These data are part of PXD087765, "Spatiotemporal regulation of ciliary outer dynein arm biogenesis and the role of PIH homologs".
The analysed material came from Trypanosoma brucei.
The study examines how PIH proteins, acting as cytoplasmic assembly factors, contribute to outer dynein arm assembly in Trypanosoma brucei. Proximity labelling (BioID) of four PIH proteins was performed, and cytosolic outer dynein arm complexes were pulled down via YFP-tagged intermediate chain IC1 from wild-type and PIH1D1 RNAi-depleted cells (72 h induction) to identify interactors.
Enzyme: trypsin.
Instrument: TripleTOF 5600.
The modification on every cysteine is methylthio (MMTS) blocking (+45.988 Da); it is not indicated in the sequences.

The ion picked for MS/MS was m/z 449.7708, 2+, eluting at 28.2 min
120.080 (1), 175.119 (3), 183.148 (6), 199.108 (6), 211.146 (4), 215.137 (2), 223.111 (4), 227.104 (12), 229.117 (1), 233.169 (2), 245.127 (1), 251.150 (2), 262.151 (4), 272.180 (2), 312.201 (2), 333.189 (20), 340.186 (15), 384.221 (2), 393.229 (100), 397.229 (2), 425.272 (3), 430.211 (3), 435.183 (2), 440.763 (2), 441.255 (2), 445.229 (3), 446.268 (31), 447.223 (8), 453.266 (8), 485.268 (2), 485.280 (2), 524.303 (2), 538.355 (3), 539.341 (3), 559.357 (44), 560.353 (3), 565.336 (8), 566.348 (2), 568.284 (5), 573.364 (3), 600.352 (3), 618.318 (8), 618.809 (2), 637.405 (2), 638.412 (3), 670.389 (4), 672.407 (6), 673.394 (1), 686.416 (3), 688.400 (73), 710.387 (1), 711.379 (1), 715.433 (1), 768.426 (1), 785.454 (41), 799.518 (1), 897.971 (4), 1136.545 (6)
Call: LPELLASR, very strong, 99%
Modified residues: none
Elemental formula: C40H71N11O12
Organism: Trypanosoma brucei
Order taken from the database: none
Peak annotations: y1 +R at 175.119; y2 +S at 262.151; y3 +A at 333.189; y4 +L at 446.268; y5 +L at 559.357; y6 +E at 688.400; y7 +P at 785.454; y7^2 at 393.229; b2 +LP at 211.146; b3 +E at 340.186; b4 +L at 453.266; y2-17 at 245.127; y6-18 at 670.389; y7-17 at 768.426; y7-18^2 at 384.221; a2 at 183.148; a4 at 425.272; parent-18^2 at 440.763; parent-17^2 at 441.255; int. PE-28 at 199.108; int. PE at 227.104; int. PELLA at 524.303; y5 13C at 560.353